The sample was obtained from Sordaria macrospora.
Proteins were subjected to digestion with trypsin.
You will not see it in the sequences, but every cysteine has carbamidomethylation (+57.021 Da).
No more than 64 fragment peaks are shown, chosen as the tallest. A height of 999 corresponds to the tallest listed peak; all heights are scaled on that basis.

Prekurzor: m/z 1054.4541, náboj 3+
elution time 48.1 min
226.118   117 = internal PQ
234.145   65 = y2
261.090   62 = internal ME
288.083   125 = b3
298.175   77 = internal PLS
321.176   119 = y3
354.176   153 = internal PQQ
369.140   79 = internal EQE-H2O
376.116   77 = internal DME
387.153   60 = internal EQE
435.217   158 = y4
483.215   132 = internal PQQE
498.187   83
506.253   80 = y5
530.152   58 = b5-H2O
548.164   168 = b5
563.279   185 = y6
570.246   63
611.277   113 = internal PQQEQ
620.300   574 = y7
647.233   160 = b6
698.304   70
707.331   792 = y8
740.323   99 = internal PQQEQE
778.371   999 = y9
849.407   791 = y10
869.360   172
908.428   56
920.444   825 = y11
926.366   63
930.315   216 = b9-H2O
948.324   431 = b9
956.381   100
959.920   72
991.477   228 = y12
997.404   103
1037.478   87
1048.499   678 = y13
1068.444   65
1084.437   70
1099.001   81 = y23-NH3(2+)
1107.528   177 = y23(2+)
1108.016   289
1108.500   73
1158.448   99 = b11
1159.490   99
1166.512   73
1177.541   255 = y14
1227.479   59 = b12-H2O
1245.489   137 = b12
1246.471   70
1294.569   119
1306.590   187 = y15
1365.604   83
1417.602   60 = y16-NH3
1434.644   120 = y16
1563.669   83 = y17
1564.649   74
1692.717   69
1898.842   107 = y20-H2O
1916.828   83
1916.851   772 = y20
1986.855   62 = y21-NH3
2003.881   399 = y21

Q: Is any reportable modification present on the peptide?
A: No, there is none to report.

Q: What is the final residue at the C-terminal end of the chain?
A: K = lysine.

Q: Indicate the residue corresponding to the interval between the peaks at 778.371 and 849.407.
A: The gap is 71.036, which matches alanine (A), residue mass 71.037.

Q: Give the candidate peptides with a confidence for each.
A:
- GDDMEVDDAPLSPQQEQEEGAAAASGGANSSK (prob. 0.99)